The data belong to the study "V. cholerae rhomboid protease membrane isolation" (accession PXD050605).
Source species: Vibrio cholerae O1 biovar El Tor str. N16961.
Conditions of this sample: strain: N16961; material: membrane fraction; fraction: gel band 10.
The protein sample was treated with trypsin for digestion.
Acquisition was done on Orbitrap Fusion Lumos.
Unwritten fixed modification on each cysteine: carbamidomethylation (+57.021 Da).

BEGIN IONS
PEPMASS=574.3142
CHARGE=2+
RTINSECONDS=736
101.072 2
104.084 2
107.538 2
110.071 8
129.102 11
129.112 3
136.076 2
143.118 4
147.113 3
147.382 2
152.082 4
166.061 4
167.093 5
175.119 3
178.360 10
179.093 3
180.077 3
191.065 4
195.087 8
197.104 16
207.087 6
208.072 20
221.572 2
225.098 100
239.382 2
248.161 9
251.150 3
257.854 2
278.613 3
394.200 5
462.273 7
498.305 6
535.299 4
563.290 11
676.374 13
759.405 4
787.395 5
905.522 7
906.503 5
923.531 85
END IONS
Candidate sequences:
1. SHPNTLHITK, probability 99%
Modified residues: none; Explained intensity: 73%; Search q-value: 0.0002; Protein's organism: Vibrio cholerae; Order taken from the database: S1-H2, P3-L6
Ions assigned: {"147.113": "y1", "248.161": "y2", "498.305": "y4", "923.531": "y8", "462.273": "y8 2+", "225.098": "b2", "787.395": "b7", "394.200": "b7 2+", "129.102": "y1-H2O", "905.522": "y8-H2O", "906.503": "y8-NH3", "207.087": "b2-H2O", "197.104": "a2", "251.150": "int. LH", "676.374": "int. PNTLHI", "110.071": "immonium H"}